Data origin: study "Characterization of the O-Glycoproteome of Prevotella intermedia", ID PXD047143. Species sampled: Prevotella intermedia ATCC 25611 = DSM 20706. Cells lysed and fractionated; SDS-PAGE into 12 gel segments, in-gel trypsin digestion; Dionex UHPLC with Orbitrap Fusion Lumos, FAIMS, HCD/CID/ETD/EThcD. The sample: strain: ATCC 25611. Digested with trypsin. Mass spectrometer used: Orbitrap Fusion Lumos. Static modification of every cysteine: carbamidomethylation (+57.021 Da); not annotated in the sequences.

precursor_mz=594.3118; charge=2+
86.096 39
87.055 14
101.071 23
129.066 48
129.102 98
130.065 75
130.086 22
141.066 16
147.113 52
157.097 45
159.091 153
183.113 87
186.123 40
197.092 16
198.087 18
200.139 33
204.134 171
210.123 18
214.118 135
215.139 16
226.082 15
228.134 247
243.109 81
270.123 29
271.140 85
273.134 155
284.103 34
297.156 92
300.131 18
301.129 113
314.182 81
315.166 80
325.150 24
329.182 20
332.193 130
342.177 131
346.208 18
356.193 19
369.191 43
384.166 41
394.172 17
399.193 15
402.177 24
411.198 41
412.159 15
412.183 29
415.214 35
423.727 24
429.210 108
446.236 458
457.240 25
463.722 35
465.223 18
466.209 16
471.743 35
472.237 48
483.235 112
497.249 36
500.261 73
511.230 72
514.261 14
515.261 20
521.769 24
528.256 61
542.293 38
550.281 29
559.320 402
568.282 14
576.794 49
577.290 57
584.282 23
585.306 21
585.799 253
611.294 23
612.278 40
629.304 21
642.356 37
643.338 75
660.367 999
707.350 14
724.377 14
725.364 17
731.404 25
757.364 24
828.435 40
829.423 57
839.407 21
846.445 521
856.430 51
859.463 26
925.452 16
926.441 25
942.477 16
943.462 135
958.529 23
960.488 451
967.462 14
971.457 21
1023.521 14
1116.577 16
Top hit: AGVNWTINQGK
Match probability: 0.99
Monoisotopic mass: 1186.6095 Da; Mass error: -0.4 ppm; Share of listed intensity explained: 85%; Bonds covered: 10 of 10; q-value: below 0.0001; Neutral mass: 1186.609 Da
Assignments: [(86.096, "imm(L/I)"), (87.055, "imm(N)"), (101.071, "a2"), (129.066, "b2"), (129.102, "y1-H2O"), (130.086, "y1-NH3"), (147.113, "y1"), (157.097, "internal GV"), (159.091, "imm(W)"), (186.123, "y2-H2O"), (200.139, "a3"), (204.134, "y2"), (210.123, "b3-H2O"), (214.118, "internal VN"), (215.139, "internal TI"), (228.134, "b3"), (243.109, "internal NQ"), (271.140, "internal GVN"), (273.134, "internal NW-CO"), (300.131, "internal NQG"), (301.129, "internal NW"), (314.182, "y3-H2O"), (315.166, "y3-NH3"), (325.150, "b4-NH3"), (329.182, "internal TIN"), (332.193, "y3"), (342.177, "b4"), (356.193, "internal INQ"), (384.166, "internal NWT-H2O"), (402.177, "internal NWT"), (415.214, "y7-NH3++"), (423.727, "y7++"), (429.210, "y4-NH3"), (446.236, "y4"), (457.240, "internal TINQ"), (471.743, "y8-H2O++"), (472.237, "y8-NH3++"), (500.261, "a5"), (511.230, "b5-NH3"), (515.261, "internal NWTI"), (521.769, "y9-NH3++"), (528.256, "b5"), (542.293, "y5-NH3"), (550.281, "y10-NH3++"), (559.320, "y5"), (585.306, "precursor-H2O++"), (585.799, "precursor-NH3++"), (611.294, "b6-H2O"), (612.278, "b6-NH3"), (629.304, "b6"), (642.356, "y6-H2O"), (643.338, "y6-NH3"), (660.367, "y6"), (724.377, "b7-H2O"), (725.364, "b7-NH3"), (828.435, "y7-H2O"), (829.423, "y7-NH3"), (839.407, "b8-NH3"), (846.445, "y7"), (856.430, "b8"), (942.477, "y8-H2O"), (943.462, "y8-NH3"), (960.488, "y8"), (967.462, "b9-NH3"), (1116.577, "y10")]